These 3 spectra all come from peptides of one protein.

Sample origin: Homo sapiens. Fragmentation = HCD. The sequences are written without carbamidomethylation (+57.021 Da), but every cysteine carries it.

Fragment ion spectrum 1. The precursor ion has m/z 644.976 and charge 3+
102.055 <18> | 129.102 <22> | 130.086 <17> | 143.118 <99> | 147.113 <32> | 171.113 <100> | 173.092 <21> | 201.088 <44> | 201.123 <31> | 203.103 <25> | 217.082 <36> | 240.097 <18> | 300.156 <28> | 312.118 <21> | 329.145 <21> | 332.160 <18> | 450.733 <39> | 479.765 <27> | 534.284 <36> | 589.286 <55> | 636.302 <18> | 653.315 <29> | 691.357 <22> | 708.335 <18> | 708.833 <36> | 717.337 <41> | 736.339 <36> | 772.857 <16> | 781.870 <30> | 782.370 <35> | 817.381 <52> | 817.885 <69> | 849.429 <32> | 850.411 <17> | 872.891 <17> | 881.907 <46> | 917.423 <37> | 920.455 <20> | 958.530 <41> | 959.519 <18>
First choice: VAEAEQQGEAALSDARCK
Chance of being right: 0.99
What each peak is:
102.055,imm E
129.102,y1-H2O
130.086,y1-NH3
143.118,a2
147.113,y1
171.113,b2
173.092,AE-CO internal
201.088,AE internal
201.123,LS internal
300.156,b3
329.145,AEQ internal
534.284,y4
589.286,y11²⁺
653.315,y12²⁺
708.335,y13-H2O²⁺
708.833,y13-NH3²⁺
717.337,y13²⁺
736.339,y6
772.857,y14-H2O²⁺
781.870,y14²⁺
782.370,y14²⁺ M+1
817.381,y15²⁺
817.885,y15²⁺ M+1
849.429,y7
872.891,y16-H2O²⁺
881.907,y16²⁺
917.423,y17²⁺
920.455,y8

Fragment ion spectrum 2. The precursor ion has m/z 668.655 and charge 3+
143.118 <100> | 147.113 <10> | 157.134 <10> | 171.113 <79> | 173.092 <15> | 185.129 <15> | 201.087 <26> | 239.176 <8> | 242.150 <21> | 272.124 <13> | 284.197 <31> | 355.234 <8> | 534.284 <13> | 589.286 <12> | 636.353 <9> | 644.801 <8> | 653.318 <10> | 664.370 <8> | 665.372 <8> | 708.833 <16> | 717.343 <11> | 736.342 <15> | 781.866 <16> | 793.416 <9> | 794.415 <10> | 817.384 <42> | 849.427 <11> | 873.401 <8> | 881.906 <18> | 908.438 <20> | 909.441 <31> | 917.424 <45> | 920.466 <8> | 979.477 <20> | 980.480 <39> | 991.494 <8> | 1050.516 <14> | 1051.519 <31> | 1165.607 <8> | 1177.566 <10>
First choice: AVAEAEQQGEAALSDARCK
Chance of being right: 0.99
What each peak is:
143.118,a2
147.113,y1
157.134,AL-CO internal
171.113,b2
173.092,AE-CO internal
185.129,AL internal
201.087,AE internal
242.150,b3
272.124,AEA internal
534.284,y4
589.286,y11²⁺
644.801,y12-NH3²⁺
653.318,y12²⁺
708.833,y13-NH3²⁺
717.343,y13²⁺
736.342,y6
781.866,y14²⁺
817.384,y15²⁺
849.427,y7
873.401,y16-NH3²⁺
881.906,y16²⁺
917.424,y17²⁺
920.466,y8
991.494,y9
1177.566,y11

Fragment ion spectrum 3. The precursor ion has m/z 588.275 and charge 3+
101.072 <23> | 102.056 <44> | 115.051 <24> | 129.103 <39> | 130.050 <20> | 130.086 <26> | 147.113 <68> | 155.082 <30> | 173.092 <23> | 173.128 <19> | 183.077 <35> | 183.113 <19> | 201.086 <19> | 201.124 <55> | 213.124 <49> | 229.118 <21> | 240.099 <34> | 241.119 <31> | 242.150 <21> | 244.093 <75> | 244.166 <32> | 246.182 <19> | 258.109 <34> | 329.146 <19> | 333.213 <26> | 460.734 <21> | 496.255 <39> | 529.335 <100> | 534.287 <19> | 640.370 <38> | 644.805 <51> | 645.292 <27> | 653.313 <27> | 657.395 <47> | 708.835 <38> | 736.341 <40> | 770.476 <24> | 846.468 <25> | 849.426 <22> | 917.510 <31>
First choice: EAEQQGEAALSDARCK
Chance of being right: 0.99
What each peak is:
101.072,imm Q
102.056,a1
129.103,y1-H2O
130.086,y1-NH3
147.113,y1
173.092,a2
183.077,b2-H2O
201.086,b2
240.099,GEA-H2O internal
258.109,GEA internal
329.146,AEQ internal
460.734,y8²⁺
496.255,y9²⁺
534.287,y4
644.805,y12-NH3²⁺
653.313,y12²⁺
708.835,y13-NH3²⁺
736.341,y6
849.426,y7

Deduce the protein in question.
Keratin, type II cuticular Hb5 (KRT85, P78386).

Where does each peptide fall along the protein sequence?
AVAEAEQQGEAALSDARCK (366-384), VAEAEQQGEAALSDARCK (367-384), EAEQQGEAALSDARCK (369-384).

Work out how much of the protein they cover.
Coverage 4% (19/507 residues).